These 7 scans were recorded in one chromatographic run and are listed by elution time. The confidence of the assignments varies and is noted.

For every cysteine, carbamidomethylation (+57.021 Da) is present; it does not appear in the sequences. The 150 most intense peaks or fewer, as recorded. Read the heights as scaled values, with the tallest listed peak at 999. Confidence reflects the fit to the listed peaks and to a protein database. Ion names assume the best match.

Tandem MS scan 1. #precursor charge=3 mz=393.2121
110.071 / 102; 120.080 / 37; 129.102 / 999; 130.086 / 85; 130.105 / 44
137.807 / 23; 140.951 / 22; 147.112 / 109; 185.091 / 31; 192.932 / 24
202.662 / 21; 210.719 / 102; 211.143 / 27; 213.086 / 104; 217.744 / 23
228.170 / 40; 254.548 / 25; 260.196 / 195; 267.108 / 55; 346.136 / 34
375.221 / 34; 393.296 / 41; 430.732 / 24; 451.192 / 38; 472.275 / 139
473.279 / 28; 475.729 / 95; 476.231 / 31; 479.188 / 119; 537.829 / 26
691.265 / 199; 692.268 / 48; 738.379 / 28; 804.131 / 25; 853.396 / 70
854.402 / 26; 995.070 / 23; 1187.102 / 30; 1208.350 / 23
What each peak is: 129.102 y1-H2O | 691.265 int(PDEHPD) | 260.196 y2 | 472.275 y4 | 479.188 int(PDEH) | 147.112 y1 | 110.071 imm H | 475.729 y8 2+ | 130.086 y1-NH3 | 853.396 y7 | 692.268 int(PDEHPD) M+1 | 130.105 y1-H2O M+1 | 228.170 b2 | 375.221 y3 | 476.231 y8 2+ M+1 | 473.279 y4 M+1 | 738.379 y6 | 211.143 b2-NH3 | 854.402 y7 M+1
First choice: VKPDEHPDIK
Certainty: almost certain, 99%
Other contenders: none found
Precursor mass error: +0.5 ppm; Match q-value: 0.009; Order not shown by the fragments: V1-K2, E5-H6

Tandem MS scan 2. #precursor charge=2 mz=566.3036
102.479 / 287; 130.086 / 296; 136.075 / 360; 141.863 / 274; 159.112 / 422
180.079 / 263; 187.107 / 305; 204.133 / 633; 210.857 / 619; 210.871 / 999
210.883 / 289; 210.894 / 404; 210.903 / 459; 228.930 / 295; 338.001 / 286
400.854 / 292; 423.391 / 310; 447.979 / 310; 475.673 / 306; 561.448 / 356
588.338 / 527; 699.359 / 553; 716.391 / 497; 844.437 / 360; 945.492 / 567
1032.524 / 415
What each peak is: 204.133 y2 | 945.492 y9 | 699.359 y7-NH3 | 588.338 y6 | 716.391 y7 | 159.112 a2 | 1032.524 y10 | 844.437 y8 | 187.107 b2 | 130.086 y1-NH3
First choice: VSTQQGDVLGK
Certainty: almost certain, 99%
Other contenders: none found
Precursor mass error: -0.4 ppm; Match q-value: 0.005; Order not shown by the fragments: G6-L9, G10-K11

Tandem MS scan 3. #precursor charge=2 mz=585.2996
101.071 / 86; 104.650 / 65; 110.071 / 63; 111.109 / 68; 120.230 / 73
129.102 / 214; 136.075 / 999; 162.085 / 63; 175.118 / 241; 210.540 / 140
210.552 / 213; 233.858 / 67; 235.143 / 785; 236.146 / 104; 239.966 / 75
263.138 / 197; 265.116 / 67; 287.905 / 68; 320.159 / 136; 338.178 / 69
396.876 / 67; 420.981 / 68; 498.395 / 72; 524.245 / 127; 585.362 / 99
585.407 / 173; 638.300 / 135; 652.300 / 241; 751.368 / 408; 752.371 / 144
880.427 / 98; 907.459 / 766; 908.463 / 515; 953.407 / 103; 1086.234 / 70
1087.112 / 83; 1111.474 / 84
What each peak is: 136.075 imm Y | 235.143 a2 | 907.459 y8 | 908.463 y8 M+1 | 751.368 y6 | 652.300 y5 | 175.118 y1 | 263.138 b2 | 752.371 y6 M+1 | 320.159 b3 | 524.245 y4 | 236.146 a2 M+1 | 101.071 imm Q | 338.178 y2
First choice: YVGVVQGEYR
Certainty: highly likely, 95%
Other contenders: none found
Precursor mass error: -2.6 ppm; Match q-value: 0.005; Order not shown by the fragments: Y1-V2, G7-E8

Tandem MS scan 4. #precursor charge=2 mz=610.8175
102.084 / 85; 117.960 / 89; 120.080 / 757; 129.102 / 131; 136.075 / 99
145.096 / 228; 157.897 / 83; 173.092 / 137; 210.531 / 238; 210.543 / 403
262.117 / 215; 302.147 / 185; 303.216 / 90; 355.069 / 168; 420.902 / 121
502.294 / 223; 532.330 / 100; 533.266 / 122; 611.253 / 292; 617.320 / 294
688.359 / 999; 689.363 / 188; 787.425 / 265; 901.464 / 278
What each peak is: no assignments
First choice: not identified

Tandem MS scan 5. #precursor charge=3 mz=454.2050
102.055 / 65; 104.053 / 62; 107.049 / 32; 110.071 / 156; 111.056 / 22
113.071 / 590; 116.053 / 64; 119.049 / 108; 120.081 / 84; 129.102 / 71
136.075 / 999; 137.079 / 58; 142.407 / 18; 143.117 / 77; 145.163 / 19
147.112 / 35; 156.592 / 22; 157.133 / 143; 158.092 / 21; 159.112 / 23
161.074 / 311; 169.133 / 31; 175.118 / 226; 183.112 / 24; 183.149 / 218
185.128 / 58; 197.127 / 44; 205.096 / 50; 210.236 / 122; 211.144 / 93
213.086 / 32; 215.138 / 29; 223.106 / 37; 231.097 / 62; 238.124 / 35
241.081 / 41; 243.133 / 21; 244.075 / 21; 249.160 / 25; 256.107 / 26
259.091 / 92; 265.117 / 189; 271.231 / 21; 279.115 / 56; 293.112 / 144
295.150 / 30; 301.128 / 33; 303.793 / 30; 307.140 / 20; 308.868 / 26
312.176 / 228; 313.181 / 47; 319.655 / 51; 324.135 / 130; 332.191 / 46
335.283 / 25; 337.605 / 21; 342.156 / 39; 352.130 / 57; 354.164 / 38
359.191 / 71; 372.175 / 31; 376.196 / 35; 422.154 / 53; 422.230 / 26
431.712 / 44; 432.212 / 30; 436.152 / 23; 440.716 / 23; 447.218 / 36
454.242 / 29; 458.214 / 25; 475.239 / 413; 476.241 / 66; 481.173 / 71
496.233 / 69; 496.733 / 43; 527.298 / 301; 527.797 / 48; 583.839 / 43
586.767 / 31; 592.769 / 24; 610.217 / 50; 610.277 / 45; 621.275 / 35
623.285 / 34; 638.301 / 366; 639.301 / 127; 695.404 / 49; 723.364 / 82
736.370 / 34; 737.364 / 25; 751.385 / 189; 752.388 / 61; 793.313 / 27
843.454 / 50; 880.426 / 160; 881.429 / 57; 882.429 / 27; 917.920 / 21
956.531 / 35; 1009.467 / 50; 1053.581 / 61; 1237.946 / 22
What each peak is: no assignments
First choice: no confident match

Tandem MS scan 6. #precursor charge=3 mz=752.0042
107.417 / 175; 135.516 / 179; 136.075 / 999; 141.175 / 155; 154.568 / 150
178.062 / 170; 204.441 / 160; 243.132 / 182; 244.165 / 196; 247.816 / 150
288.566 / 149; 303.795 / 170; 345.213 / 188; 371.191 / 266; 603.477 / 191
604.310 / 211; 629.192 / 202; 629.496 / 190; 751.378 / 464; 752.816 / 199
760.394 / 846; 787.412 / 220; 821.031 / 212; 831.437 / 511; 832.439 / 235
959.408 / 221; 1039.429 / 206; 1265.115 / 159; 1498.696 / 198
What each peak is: 136.075 imm Y | 760.394 y7 | 831.437 y8 | 371.191 b3 | 832.439 y8 M+1 | 604.310 y5 | 244.165 y2 | 345.213 y3 | 243.132 b2
First choice: LEQVNTCEGDNYAGVVCTPK
Certainty: highly likely, 90%
Other contenders: none found
Precursor mass error: -5.9 ppm; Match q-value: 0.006; Order not shown by the fragments: L1-E2, V4-Y12, G14-V15, V16-C17, P19-K20

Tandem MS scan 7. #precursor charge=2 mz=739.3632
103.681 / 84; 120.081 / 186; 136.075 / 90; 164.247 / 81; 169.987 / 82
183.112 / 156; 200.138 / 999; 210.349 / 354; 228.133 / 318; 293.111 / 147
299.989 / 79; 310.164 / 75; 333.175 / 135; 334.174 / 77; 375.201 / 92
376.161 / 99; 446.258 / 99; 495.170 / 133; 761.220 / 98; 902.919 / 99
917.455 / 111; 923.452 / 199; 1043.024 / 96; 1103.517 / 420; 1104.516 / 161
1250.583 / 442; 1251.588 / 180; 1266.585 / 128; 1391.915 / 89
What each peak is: 200.138 a2 | 1250.583 y11 | 1103.517 y10 | 228.133 b2 | 120.081 imm F | 1251.588 y11 M+1 | 1104.516 y10 M+1 | 333.175 y3 | 917.455 y8 | 446.258 y4 | 375.201 b3
First choice: NIFGENDELIGEK
Certainty: highly likely, 90%
Other contenders: none found
Precursor mass error: +1.5 ppm; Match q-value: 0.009; Order not shown by the fragments: N1-I2, G4-E5, N6-L9, G11-K13

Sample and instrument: Biological source: Actinia fragacea. Digestion enzyme: trypsin. The peptides were measured on Q Exactive HF.